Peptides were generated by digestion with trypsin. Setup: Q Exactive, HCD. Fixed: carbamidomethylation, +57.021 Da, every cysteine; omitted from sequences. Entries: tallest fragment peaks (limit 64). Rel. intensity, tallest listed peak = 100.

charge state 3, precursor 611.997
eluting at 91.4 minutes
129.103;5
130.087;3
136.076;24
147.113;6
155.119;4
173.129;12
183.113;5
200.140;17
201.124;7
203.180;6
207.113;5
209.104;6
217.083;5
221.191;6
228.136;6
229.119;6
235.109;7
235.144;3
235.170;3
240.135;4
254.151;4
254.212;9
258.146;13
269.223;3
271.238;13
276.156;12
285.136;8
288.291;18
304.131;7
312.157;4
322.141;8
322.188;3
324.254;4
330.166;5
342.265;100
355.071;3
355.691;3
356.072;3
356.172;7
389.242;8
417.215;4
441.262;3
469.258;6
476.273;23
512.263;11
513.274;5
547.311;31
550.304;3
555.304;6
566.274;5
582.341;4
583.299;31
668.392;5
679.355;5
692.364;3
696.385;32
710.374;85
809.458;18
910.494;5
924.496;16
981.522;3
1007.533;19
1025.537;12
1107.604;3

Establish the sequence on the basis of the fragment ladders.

Precursor: m/z 611.997; charge: 3+; neutral mass: 1832.969 Da.

Reading the y ions from the C-terminus, with water plus a proton (19.018) as the start:
y1 147.113: +128.095 = K
y2 276.156: +129.043 = E
y3 389.242: +113.086 = L/I
y4 476.273: +87.031 = S
y5 547.311: +71.038 = A
y6 710.374: +163.063 = Y
y8 910.494: +200.120 = maybe L/I + S, or T + V; order not shown
From the last y ion up to MH+: 923.48 = unidentified residues

From the N-terminus, the b series, with one proton (1.007) as its origin:
b2 228.136: +227.129 = maybe A + R, or L/I + N, or Q + V; order not shown
b4 512.263: +284.127 = maybe F + H; order not shown
b5 583.299: +71.036 = A
b6 696.385: +113.086 = L/I
b8 924.496: +228.111 = maybe D + L/I, or E + V, or M + P; order not shown
b9 1025.537: +101.041 = T

The complement of y 710.374 lies 99.07 from b 1025.537: V

What the steps support is {227.129}{284.127}AL{228.111}TVYASLEK; they leave the rest open. Each L may be isoleucine.

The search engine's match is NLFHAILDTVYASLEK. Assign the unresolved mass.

227.129: NL, 227.127 by calculation
284.127: FH, 284.127 by calculation
228.111: LD, 228.111 by calculation
The whole peptide comes to 1832.967 Da, against 1832.969 measured.

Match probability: 99%
Matched peaks:
| m/z | ion |
|---|---|
| 129.103 | y1-H2O |
| 130.087 | y1-NH3 |
| 136.076 | imm. Y |
| 147.113 | y1 |
| 173.129 | int. TV-CO |
| 183.113 | int. TV-H2O |
| 200.140 | a2 |
| 201.124 | int. TV |
| 207.113 | int. YA-CO |
| 209.104 | int. HA |
| 217.083 | int. DT |
| 228.136 | b2 |
| 229.119 | int. LD |
| 235.109 | int. YA |
| 258.146 | y2-H2O |
| 276.156 | y2 |
| 285.136 | int. FH |
| 304.131 | int. YAS-H2O |
| 312.157 | int. LDT-H2O |
| 322.141 | int. YAS |
| 322.188 | int. HAI |
| 330.166 | int. LDT |
| 355.691 | y6^2 |
| 356.172 | int. FHA |
| 389.242 | y3 |
| 469.258 | int. LFHA |
| 476.273 | y4 |
| 512.263 | b4 |
| 513.274 | b9^2 |
| 547.311 | y5 |
| 555.304 | a5 |
| 566.274 | b5-NH3 |
| 583.299 | b5 |
| 668.392 | a6 |
| 679.355 | b6-NH3 |
| 692.364 | y6-H2O |
| 696.385 | b6 |
| 710.374 | y6 |
| 910.494 | y8 |
| 924.496 | b8 |
| 1007.533 | b9-H2O |
| 1025.537 | b9 |